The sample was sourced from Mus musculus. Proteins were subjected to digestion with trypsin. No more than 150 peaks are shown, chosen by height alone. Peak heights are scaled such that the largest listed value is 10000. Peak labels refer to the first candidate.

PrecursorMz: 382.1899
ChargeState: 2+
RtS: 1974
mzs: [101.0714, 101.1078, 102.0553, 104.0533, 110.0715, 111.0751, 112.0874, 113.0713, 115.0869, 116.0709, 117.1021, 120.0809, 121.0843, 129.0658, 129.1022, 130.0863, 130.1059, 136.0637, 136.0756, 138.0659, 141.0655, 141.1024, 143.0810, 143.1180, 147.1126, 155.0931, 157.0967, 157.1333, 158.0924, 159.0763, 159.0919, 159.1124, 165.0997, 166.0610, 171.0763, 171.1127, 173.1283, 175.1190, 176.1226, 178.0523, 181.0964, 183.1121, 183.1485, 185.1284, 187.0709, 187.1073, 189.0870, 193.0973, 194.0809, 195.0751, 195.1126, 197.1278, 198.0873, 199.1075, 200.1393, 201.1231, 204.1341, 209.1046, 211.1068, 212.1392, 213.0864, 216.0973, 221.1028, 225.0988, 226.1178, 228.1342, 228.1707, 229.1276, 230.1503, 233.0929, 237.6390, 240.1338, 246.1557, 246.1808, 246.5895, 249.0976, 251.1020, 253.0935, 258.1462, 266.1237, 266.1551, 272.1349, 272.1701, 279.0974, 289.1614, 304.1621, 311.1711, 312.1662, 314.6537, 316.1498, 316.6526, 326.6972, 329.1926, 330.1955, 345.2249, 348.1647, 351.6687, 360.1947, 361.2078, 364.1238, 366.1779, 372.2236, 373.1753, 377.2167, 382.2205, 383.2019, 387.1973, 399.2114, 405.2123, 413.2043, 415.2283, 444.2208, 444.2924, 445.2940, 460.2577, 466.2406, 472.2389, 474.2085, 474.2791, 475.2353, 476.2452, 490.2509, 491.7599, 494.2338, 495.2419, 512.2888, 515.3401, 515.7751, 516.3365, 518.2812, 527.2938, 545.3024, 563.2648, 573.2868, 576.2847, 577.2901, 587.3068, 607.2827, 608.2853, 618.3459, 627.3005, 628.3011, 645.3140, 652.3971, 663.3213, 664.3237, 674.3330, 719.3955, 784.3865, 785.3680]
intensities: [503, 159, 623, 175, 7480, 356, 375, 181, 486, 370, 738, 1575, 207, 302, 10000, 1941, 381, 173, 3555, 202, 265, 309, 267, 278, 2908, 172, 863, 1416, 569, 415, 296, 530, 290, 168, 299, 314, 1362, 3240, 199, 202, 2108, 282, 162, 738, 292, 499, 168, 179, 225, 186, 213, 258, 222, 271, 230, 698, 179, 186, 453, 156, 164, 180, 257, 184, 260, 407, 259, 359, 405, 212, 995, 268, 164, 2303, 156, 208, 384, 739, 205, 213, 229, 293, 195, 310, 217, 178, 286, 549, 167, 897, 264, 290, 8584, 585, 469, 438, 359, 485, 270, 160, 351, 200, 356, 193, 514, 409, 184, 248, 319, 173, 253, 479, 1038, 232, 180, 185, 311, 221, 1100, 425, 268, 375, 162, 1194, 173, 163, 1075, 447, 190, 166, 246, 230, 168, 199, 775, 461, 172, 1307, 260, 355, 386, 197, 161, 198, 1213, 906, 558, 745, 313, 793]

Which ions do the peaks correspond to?
y1 +R at 175.1190, y3 +PG at 329.1926, y4 +D at 444.2208, y5 +Y at 607.2827, b2 +GV at 157.0967, y1-NH3 at 158.0924, y3-NH3 at 312.1662, a2 at 129.1022, imm. R-NH3 at 112.0874, imm. Y at 136.0756, a2 isotope at 130.1059, y1 isotope at 176.1226, y3 isotope at 330.1955, y5 isotope at 608.2853

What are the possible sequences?
#1 GVYDPGR (0.85)
Further peaks fit a co-eluting peptide: VQSLTKEDVK/3 at m/z 382.88, with y1 at 147.1126, b2 at 228.1342, y2 at 246.1808, y3 at 361.2078, y4 at 490.2509, y5 at 618.3459, y6 at 719.3955